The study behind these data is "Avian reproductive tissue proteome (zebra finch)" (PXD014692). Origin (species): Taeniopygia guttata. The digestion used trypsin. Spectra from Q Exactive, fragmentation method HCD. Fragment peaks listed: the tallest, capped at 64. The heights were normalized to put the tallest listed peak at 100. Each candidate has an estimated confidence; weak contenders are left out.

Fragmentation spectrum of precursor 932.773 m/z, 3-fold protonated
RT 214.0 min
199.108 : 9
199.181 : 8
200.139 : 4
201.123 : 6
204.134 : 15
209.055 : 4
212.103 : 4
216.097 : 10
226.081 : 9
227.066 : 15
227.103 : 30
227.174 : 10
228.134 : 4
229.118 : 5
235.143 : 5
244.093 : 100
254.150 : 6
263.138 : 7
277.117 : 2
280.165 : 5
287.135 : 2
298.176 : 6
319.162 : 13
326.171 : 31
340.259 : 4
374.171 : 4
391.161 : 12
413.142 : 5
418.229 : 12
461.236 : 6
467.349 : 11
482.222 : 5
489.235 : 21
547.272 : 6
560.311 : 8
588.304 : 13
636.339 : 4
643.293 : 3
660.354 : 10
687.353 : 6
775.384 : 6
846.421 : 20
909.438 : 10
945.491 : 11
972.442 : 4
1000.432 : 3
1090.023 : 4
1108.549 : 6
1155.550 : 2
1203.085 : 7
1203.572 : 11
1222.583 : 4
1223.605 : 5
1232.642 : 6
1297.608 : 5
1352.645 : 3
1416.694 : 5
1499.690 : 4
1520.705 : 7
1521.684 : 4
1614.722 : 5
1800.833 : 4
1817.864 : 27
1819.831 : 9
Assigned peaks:
204.13  y2
319.16  y3
418.23  y4
547.27  y5
660.35  y6
775.38  y7
846.42  y8
945.49  y9
1108.55  y10
1222.58  y11
1520.71  y13
1817.86  y16
909.44  y16^2+
1090.02  y19^2+
1203.09  y21^2+
1800.83  y16-17
227.07  b2-18
280.17  int VPT-18
298.18  int VPT
326.17  int PEV
374.17  int EFP
413.14  int FE(na)N
461.24  int YVPT
489.24  int PEVY
588.30  int PEVYV
Sequence: DEFPEVYVPTVFENYVADIEVDGK, carrying a sodium ion in place of a proton (+21.982 Da) at an undetermined site (strong)
Source protein: Ras homolog family member B (RHOB, A0A674GYT3)
Position in protein: 28-51
Measured neutral mass: 2795.297 Da